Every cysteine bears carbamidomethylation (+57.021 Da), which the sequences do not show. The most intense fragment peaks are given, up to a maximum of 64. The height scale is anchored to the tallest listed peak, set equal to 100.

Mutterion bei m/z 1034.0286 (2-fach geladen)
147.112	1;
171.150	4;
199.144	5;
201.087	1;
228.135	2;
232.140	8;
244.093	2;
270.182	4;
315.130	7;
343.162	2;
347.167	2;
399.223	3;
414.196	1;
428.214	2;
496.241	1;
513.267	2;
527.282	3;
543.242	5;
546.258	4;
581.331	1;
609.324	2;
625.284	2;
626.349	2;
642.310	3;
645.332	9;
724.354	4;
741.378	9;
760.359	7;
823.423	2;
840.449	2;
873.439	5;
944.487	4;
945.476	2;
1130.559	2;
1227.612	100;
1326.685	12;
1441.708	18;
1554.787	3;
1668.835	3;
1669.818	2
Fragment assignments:
| m/z | ion |
|---|---|
| 232.14 | y_2 +GR |
| 347.17 | y_3 +D |
| 546.26 | y_5 +AQ |
| 645.33 | y_6 +V |
| 760.36 | y_7 +D |
| 873.44 | y_8 +I |
| 944.49 | y_9 +A |
| 1130.56 | y_10 +W |
| 1227.61 | y_11 +P |
| 1326.69 | y_12 +V |
| 1441.71 | y_13 +D |
| 1554.79 | y_14 +L |
| 1668.84 | y_15 +N |
| 199.14 | b_2 +VV |
| 270.18 | b_3 +A |
| 399.22 | b_4 +E |
| 513.27 | b_5 +N |
| 626.35 | b_6 +L |
| 741.38 | b_7 +D |
| 840.45 | b_8 +V |
| 496.24 | b_5-NH3 |
| 609.32 | b_6-NH3 |
| 724.35 | b_7-NH3 |
| 823.42 | b_8-NH3 |
| 171.15 | a_2 |
| 201.09 | int AE |
| 228.14 | int NL |
| 244.09 | int EN |
| 315.13 | int AEN |
| 343.16 | int NLD |
| 414.20 | int VAEN |
| 428.21 | int AENL |
Candidates:
#1 VVAENLDVPWAIDVAQDGR (99%)
Modifications: none; Error: -0.3 ppm; Matched intensity: 93%; Backbone bonds with an ion: 15 of 18; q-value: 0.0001; From protein: Putative PQQ dependent glucose 1-dehydrogenase (NVIE_023630, A0A060HMB7); Organism: Nitrososphaera viennensis; Order not shown by the fragments: A15-Q16, G18-R19

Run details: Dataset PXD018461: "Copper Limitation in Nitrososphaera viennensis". This one is from Nitrososphaera viennensis EN76. The sample: strain: EN76; material: cells; treatment: copper limitation (TETA chelator); time: 13 days; extract: TRIzol protein extract. The proteins were cleaved with trypsin. Acquisition instrument: Q Exactive Plus. Processing: isotope clusters collapsed and converted to charge 1; other peaks left as measured.